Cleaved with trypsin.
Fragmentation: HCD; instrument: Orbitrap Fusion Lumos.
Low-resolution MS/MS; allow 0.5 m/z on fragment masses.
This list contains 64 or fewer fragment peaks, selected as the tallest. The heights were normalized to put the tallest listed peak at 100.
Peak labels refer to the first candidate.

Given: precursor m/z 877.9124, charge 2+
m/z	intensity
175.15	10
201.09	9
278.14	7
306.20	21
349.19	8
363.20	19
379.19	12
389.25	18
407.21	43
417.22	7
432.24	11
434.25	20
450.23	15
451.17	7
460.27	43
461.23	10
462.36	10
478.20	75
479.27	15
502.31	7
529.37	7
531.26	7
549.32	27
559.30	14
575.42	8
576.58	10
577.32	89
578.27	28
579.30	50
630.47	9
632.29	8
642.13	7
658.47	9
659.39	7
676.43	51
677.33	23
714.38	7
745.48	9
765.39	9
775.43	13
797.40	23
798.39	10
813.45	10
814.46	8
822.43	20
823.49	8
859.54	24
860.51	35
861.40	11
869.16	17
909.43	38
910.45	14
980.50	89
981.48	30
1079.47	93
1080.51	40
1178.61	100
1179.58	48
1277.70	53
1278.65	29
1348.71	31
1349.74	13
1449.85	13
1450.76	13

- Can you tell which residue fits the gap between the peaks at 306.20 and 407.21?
  The gap equals 101.01 and corresponds to threonine (T), which has a residue mass of 101.05.

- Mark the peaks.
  {"y1 +R": 175.15, "y3 +MG": 363.20, "y5 +SE": 579.30, "y7 +AD": 765.39, "y8 +G": 822.43, "y9 +S": 909.43, "y10 +A": 980.50, "y11 +V": 1079.47, "y12 +V": 1178.61, "y13 +V": 1277.70, "y14 +A": 1348.71, "y15 +T": 1449.85, "b3 +[Gln->pyro-Glu]-QGH": 306.20, "b4 +T": 407.21, "b5 +A": 478.20, "b6 +V": 577.32, "b7 +V": 676.43, "b8 +V": 775.43, "b14(2+)": 632.29, "y13-H2O(2+)": 630.47, "y17-H2O(2+)": 813.45, "b4-H2O": 389.25, "b5-H2O": 460.27, "b6-H2O": 559.30, "b7-H2O": 658.47, "a3": 278.14, "a4": 379.19, "a5": 450.23, "a6": 549.32, "p-H2O(2+)": 869.16, "b5 13C": 479.27, "b6 13C": 578.27, "y8 13C": 823.49, "y9 13C": 910.45, "y10 13C": 981.48, "y11 13C": 1080.51, "y12 13C": 1179.58, "y13 13C": 1278.65, "y14 13C": 1349.74, "y15 13C": 1450.76}

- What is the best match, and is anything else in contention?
  [Gln->pyro-Glu]-QGHTAVVVASGADSEMGR, 99%

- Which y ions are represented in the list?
  y1, y3, y5, y7, y8, y9, y10, y11, y12, y13, y14 and y15.

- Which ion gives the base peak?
  m/z: 1178.61 | Ion: y12 | Description: the last 12 residues (VVASGADSEMGR), charge 1+